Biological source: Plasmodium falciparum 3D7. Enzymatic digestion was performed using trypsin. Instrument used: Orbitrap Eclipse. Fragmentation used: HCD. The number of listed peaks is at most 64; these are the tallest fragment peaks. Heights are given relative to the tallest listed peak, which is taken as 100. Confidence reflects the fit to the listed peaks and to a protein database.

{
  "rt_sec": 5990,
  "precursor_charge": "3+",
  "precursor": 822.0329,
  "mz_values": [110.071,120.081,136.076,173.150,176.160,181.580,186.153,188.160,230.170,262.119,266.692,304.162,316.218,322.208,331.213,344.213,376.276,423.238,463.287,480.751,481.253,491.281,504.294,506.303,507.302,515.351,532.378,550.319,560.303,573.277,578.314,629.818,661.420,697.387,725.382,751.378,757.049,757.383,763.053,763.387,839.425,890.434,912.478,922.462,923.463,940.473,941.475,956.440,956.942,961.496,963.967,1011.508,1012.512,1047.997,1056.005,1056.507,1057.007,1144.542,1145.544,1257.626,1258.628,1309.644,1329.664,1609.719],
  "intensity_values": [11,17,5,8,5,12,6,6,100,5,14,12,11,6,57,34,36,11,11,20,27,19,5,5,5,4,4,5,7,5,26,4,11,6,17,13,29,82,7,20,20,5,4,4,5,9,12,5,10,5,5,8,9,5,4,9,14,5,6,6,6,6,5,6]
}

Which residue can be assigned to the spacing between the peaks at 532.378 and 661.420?
The residue matching the gap of 129.042 is glutamate (E), residue mass 129.043.

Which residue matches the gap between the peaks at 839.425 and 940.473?
The peaks are 101.048 apart, matching threonine (T) with residue mass 101.048.

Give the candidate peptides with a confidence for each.
(+229.16)-NFSFNTALS(+79.97)DDS(+79.97)DERK(+229.16)
Confidence: 0.99

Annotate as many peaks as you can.
intact tag (230.170); y3^2 (331.213); y1 (376.276); b1 (344.213); b3 (578.314); y6-H3PO4^2 (480.751); b5 (839.425); b2 (491.281); b4 (725.382); imm. F (120.081); y2^2 (266.692); a1 (316.218); y3 (661.420); a2 (463.287); y5-H3PO4^2 (423.238); b7 M+1 (1012.512); b6 (940.473); b7 (1011.508); b3-H2O (560.303); y3-H2O^2 (322.208); a4 (697.387); int. FN (262.119); b6-H2O M+1 (923.463); a3 (550.319); a6 (912.478); b6-H2O (922.462); y2-NH3 (515.351); y2 (532.378)

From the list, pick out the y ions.
y1, y2 and y3.

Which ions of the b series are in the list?
b1, b2, b3, b4, b5, b6 and b7.